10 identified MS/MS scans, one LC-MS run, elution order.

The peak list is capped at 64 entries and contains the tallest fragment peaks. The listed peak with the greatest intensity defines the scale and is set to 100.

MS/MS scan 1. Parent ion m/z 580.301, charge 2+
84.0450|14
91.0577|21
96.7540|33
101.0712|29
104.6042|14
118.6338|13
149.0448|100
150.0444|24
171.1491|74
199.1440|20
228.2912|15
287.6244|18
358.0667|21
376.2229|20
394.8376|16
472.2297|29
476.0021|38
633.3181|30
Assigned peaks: immonium E-H2O at 84.0450, immonium Q at 101.0712, a2 at 171.1491, b2 at 199.1440, y4 at 376.2229, y10-H2O 2+ at 472.2297, y7 at 633.3181
Suggested sequence: VVQAEGEAASAK (prob. 0.90)
PTMs: none
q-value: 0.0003
Stretches of unproven order: Q3-E5, G6-A8, A9-K12

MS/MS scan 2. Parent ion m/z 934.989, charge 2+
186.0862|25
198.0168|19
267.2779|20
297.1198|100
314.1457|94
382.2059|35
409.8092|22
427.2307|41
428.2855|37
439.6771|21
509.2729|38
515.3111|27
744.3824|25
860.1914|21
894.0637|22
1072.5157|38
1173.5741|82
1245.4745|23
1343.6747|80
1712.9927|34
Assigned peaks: b2 at 186.0862, b3-NH3 at 297.1198, b3 at 314.1457, b4 at 427.2307, y4 at 428.2855, b5-NH3 at 509.2729, y5 at 515.3111, y7 at 744.3824, y11 at 1072.5157, y12 at 1173.5741, y14 at 1343.6747
Suggested sequence: QGQIVAVTGDGVNDSPALK (prob. 0.99)
PTMs: none
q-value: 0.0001
Stretches of unproven order: Q1-G2, A6-V7, G9-V12, N13-D14, P16-K19

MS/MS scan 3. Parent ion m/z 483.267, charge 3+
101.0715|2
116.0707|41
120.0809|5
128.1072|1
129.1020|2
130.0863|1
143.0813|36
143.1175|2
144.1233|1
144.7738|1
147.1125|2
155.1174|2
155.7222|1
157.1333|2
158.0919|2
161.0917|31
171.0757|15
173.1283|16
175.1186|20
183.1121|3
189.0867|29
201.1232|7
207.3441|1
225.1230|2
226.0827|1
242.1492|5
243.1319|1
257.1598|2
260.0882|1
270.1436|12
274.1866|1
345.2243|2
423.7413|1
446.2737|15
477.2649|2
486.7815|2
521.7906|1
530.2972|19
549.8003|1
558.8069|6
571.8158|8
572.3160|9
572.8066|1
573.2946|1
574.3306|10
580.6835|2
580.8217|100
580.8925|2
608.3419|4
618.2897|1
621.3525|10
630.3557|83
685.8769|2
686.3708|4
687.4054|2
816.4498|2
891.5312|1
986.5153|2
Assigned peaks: immonium Q at 101.0715, y1-NH3 at 158.0919, a2 at 161.0917, b2-H2O at 171.0757, int(TV-CO) at 173.1283, y1 at 175.1186, int(TV-H2O) at 183.1121, b2 at 189.0867, int(TV) at 201.1232, int(EI-H2O) at 225.1230, int(IQ) at 242.1492, int(EI) at 243.1319, y2-NH3 at 257.1598, b3-H2O at 270.1436, y2 at 274.1866, y3 at 345.2243, y4 at 446.2737, precursor-H2O 3+ at 477.2649, y8 2+ at 486.7815, y9 2+ at 530.2972, y10-H2O 2+ at 571.8158, y10-H2O 2+ M+1 at 572.3160, y5 at 574.3306, y10 2+ at 580.8217, y11-H2O 2+ at 621.3525, y11 2+ at 630.3557, y7 at 816.4498
Suggested sequence: STVTSREIQTAVR (prob. 0.99)
PTMs: none
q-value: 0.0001
Stretches of unproven order: S1-T2, E7-I8

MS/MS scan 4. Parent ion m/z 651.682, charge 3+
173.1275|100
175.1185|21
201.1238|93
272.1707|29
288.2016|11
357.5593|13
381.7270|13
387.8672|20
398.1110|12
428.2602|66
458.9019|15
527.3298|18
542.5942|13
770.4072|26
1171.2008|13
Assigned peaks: a2 at 173.1275, y1 at 175.1185, b2 at 201.1238, y2 at 272.1707, y4 at 428.2602, y5 at 527.3298, y7 at 770.4072
Suggested sequence: TVITPDSNLEIDQVGVPR (prob. 0.90)
PTMs: none
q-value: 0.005
Stretches of unproven order: T1-V2, I3-I11, D12-Q13, G15-V16

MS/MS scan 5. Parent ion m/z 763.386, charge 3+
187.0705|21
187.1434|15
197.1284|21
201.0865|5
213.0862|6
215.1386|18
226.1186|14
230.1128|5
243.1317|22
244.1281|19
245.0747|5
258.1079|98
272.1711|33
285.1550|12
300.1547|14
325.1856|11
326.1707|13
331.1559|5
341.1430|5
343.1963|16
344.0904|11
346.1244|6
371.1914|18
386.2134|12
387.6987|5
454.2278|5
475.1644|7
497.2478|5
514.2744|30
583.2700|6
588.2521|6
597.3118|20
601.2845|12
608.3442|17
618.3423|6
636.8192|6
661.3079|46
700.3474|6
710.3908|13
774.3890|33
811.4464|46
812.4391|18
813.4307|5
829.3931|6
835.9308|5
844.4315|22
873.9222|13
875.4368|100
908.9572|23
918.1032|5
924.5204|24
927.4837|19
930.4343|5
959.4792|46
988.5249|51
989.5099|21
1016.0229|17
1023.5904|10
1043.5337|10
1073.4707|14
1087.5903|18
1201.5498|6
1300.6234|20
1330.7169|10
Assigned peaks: int(GE) at 187.0705, int(LT-CO) at 187.1434, int(LT-H2O) at 197.1284, int(LT) at 215.1386, a3 at 230.1128, int(EL) at 243.1317, int(DK) at 244.1281, int(ED) at 245.0747, b3 at 258.1079, y2 at 272.1711, int(GEL) at 300.1547, y5 2+ at 331.1559, a4 at 343.1963, int(TED) at 346.1244, b4 at 371.1914, y3 at 386.2134, y6 2+ at 387.6987, b5-H2O at 454.2278, int(TEDE) at 475.1644, y4-NH3 at 497.2478, y4 at 514.2744, b6-H2O at 583.2700, y5-CH4SO at 597.3118, b6 at 601.2845, y10 2+ at 608.3442, y5 at 661.3079, y6-CH4SO at 710.3908, y6 at 774.3890, y14-CH4SO 2+ at 812.4391, y14-NH3 2+ at 835.9308, y14 2+ at 844.4315, y7 at 875.4368, y15 2+ at 908.9572, y8-CH4SO at 924.5204, y16-CH4SO 2+ at 927.4837, y16 2+ at 959.4792, y8 at 988.5249, y17 2+ at 1016.0229, y9-CH4SO at 1023.5904, b10 at 1073.4707, y9 at 1087.5903, b11 at 1201.5498, b12 at 1300.6234, y11 at 1330.7169
Suggested sequence: AGELTEDEIDKVITIM[Oxidation]QNPR (prob. 0.99)
PTMs: oxidation on M16
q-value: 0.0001
Stretches of unproven order: A1-E3, D7-I9, P19-R20

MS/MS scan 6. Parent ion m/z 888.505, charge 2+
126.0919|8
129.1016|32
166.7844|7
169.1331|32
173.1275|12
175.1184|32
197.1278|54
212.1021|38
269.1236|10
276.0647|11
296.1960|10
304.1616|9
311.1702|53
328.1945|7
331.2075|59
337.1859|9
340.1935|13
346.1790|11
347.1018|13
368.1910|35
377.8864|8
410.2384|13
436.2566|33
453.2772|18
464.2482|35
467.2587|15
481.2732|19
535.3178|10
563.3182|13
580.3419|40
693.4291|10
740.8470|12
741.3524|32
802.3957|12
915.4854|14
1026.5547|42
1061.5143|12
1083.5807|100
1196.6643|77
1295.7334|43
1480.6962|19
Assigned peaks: y1 at 175.1184, int(PN) at 212.1021, int(GPN) at 269.1236, int(PNV) at 311.1702, y3 at 331.2075, int(GPNV) at 368.1910, int(PNVV) at 410.2384, a5 at 453.2772, b5-NH3 at 464.2482, b5 at 481.2732, b6-NH3 at 563.3182, b6 at 580.3419, b7 at 693.4291, y10 at 1026.5547, y11 at 1083.5807, y12 at 1196.6643, y13 at 1295.7334
Suggested sequence: IGPNVVIGPDVVIGDGVR (prob. 0.90)
PTMs: none
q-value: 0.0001
Stretches of unproven order: I1-V5, P9-D15, G16-V17

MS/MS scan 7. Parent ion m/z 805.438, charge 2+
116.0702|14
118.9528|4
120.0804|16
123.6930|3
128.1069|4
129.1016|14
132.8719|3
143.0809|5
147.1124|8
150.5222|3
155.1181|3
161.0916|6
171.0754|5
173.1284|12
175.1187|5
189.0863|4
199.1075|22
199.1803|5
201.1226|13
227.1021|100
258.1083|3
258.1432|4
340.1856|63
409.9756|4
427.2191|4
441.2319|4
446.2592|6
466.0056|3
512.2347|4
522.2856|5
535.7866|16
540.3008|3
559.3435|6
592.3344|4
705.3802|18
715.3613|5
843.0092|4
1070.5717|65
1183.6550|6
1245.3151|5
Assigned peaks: y1-H2O at 129.1016, y1 at 147.1124, a2 at 173.1284, b2 at 201.1226, y2-H2O at 258.1432, int(PEL) at 340.1856, b4 at 427.2191, int(TPEL) at 441.2319, y4 at 446.2592, int(PGLED) at 512.2347, b5-H2O at 522.2856, y10 2+ at 535.7866, b5 at 540.3008, y5 at 559.3435, y11 2+ at 592.3344, y13 2+ at 705.3802, y10 at 1070.5717, y11 at 1183.6550
Suggested sequence: VTPELPGLEDLGIEK (prob. 0.90)
PTMs: none
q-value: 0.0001
Stretches of unproven order: V1-T2, P3-E4, P6-D10, G12-E14

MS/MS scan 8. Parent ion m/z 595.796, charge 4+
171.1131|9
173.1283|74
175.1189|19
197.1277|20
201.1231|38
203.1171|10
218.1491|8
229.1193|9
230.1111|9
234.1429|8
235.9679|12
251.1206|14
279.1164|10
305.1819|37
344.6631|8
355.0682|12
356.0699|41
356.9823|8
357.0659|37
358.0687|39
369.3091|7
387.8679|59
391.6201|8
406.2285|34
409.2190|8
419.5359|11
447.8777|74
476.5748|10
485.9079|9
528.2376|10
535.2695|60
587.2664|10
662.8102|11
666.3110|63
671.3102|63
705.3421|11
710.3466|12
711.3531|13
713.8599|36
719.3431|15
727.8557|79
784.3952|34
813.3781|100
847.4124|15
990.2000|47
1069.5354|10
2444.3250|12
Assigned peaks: int(GL) at 171.1131, y2-NH3 at 201.1231, y2 at 218.1491, int(FM-CO) at 251.1206, int(FM) at 279.1164, y3 at 305.1819, y4 at 406.2285, b12 3+ at 447.8777, y5 at 535.2695, y6 at 666.3110, b12 2+ at 671.3102, b13-NH3 2+ at 719.3431, b13 2+ at 727.8557, b14 2+ at 784.3952, y7 at 813.3781
Suggested sequence: KEEGEAFAREHGLIFMETSAK (prob. 0.90)
PTMs: none
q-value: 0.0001
Stretches of unproven order: K1-G12, A20-K21

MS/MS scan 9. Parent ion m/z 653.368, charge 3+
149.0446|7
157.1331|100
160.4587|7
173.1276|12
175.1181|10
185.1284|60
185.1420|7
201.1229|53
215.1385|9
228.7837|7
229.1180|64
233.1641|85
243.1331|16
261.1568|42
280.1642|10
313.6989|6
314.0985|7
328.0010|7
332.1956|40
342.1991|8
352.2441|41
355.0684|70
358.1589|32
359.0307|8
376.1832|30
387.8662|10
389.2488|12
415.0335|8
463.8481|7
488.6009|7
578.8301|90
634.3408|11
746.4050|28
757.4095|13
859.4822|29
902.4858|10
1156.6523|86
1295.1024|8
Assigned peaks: a2 at 157.1331, int(TV-CO) at 173.1276, b2 at 185.1284, int(TV) at 201.1229, int(LE-CO) at 215.1385, int(ID) at 229.1180, int(LE) at 243.1331, y3 at 261.1568, b3 at 332.1956, int(IDL) at 342.1991, int(DLE) at 358.1589, int(FID) at 376.1832, y4 at 389.2488, y11 2+ at 578.8301, y12-H2O 2+ at 634.3408, y7 at 746.4050, y14 2+ at 757.4095, y8 at 859.4822, y11 at 1156.6523
Suggested sequence: ALFIDLEPTVIDEIKGGK (prob. 0.90)
PTMs: none
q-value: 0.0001
Stretches of unproven order: A1-L2, D5-E7, P8-V10, D12-I14, G16-K18

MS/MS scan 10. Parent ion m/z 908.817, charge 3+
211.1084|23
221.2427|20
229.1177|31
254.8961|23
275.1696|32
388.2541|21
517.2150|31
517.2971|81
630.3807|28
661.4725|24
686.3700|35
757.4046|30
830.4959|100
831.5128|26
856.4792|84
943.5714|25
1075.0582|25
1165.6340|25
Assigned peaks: int(DL) at 229.1177, y2 at 275.1696, y3 at 388.2541, y4 at 517.2971, y5 at 630.3807, b6 at 686.3700, b7 at 757.4046, y7 at 830.4959, b8 at 856.4792, y8 at 943.5714
Suggested sequence: SEDKIIAVYDLGGGTFDISILEIQK (prob. 0.90)
PTMs: none
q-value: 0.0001
Stretches of unproven order: S1-I6, Y9-D17, S19-I20, Q24-K25

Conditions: The analysed material came from Trichoplax sp. H2. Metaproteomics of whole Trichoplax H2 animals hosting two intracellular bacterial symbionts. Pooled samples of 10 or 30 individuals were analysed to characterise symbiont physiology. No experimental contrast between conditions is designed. Conditions of this sample: material: whole animals. Protein cleavage by trypsin. Acquired on Q Exactive with HCD.